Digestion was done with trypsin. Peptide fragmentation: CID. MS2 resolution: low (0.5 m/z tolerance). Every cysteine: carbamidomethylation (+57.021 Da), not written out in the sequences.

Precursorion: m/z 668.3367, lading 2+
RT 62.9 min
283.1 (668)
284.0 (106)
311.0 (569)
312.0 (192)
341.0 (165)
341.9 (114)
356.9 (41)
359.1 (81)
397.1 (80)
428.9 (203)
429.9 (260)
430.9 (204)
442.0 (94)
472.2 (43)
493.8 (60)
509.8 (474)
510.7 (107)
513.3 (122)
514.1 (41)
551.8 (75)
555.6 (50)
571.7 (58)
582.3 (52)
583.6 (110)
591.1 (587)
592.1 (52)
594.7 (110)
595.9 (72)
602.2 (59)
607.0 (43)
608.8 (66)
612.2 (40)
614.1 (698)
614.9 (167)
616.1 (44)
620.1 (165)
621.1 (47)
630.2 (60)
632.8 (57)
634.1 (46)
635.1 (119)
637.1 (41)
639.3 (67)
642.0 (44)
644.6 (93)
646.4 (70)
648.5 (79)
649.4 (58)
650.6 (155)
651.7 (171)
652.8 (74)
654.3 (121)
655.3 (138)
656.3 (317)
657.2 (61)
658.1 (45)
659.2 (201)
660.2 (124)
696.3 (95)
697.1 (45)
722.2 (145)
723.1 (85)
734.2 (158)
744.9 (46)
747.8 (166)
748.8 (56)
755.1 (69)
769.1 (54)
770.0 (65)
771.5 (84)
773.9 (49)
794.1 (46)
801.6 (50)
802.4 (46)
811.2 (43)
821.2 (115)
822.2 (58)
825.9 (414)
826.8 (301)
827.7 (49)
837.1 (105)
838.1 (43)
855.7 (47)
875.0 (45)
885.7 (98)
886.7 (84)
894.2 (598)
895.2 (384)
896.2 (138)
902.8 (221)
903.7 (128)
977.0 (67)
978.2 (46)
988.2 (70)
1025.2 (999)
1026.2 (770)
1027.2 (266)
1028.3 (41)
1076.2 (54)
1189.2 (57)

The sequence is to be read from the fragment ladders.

For the precursor at m/z 668.3367 in charge state 2+, the neutral mass is 1334.659 Da.

The y ions, taken from the C-terminus, build up from water plus a proton (19.018):
y 359.1: +340.1 = a gap, not read here
y 472.2: +113.1 = L/I
y 635.1: +162.9 = Y
y 722.2: +87.1 = S
y 837.1: +114.9 = D
y 894.2: +57.1 = G
y 1025.2: +131.0 = M
Delta mass, final y ion to intact peptide (MH+): 310.5 = a gap consistent with F + Y, or M(+15.99) + Y

The b series is read from the N-terminus and starts from a proton (1.007):
b2 311.0: +310.0 = a gap consistent with F + Y, or M(+15.99) + Y
b3 442.0: +131.0 = M
b5 614.1: +172.1 = a gap consistent with A + T, or D + G
b 1076.2: +462.1 = a gap, not read here
Between the last b ion and the whole peptide (MH+ - H2O): 241.5 = a gap consistent with K/Q + L/I

Given the precursor mass, the b ion at 1076.2 and the y ion at 359.1 break bonds that are 98.6 apart: V

From these steps alone: <310.0>MGDSYLV<241.5>. L is written for L/I.

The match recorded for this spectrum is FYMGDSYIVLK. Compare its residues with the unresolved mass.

- FY: calculated 310.132, observed 310.0
- LK: calculated 241.179, observed 241.5
Peptide mass: 1334.658 Da (calculated).

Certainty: 99%
What each peak is: 283.1 (a2) | 311.0 (b2) | 359.1 (y3) | 442.0 (b3) | 472.2 (y4) | 513.3 (y9(2+)) | 594.7 (y10(2+)) | 614.1 (b5) | 614.9 (b5 iso1) | 635.1 (y5) | 659.2 (precursor-H2O(2+)) | 722.2 (y6) | 723.1 (y6 iso1) | 837.1 (y7) | 838.1 (y7 iso1) | 894.2 (y8) | 895.2 (y8 iso1) | 1025.2 (y9) | 1026.2 (y9 iso1) | 1076.2 (b9)